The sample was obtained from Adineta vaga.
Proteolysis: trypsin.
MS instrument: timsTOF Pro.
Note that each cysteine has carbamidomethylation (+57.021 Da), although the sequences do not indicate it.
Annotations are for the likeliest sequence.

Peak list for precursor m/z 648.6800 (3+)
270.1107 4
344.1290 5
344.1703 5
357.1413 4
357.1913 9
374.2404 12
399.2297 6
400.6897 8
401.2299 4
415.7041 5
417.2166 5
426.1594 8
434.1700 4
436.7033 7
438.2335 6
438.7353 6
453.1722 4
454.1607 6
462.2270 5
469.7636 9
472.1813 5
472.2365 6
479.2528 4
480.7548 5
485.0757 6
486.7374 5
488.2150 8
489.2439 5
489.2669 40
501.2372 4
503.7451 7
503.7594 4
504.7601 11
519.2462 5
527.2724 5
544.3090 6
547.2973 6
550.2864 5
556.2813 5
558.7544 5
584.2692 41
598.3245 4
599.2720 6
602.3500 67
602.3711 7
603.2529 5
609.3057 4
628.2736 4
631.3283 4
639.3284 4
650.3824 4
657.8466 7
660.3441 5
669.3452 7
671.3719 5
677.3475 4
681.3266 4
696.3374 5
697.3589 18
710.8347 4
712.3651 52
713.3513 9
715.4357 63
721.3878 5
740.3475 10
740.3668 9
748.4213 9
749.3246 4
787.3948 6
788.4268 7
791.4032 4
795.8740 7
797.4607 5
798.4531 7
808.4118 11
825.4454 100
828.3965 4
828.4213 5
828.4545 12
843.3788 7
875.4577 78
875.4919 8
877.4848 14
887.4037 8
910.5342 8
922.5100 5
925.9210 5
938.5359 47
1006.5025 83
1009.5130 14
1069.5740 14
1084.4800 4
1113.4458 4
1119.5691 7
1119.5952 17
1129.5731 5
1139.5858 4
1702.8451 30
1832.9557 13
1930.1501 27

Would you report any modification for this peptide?
Negative.

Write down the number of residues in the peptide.
17 amino acid residues.

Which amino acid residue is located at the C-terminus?
The residue is lysine (K).

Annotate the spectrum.
ion	m/z
y3	374.2404
y4	489.2669
y5	602.3500
y6	715.4357
y7	875.4577
y7²⁺	438.2335
y8	1006.5025
y8²⁺	503.7594
y9	1119.5952
y15	1702.8451
b6	598.3245
b7	712.3651
b8	825.4454
b9	938.5359
b9²⁺	469.7636
b10	1069.5740
y4-NH3	472.2365
b8-NH3	808.4118
a9	910.5342
internal-PGD	270.1107
internal-PGDS	357.1413
internal-PGDSNI	584.2692
y7²⁺ 13C	438.7353

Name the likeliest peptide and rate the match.
IKPGDSNIIMCLLDNLK
Confidence: almost certain

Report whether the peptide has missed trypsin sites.
None.

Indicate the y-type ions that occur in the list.
y3, y4, y5, y6, y7, y8, y9 and y15.

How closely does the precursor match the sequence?
Taking 648.6813 as the calculated m/z, the error equals -2.0 ppm.

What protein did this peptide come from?
Golgi apparatus protein 1 (BJG266_LOCUS13471, A0A814DE07, Adineta steineri), residues 517 to 533 (not unique: other genes encoding it, 6).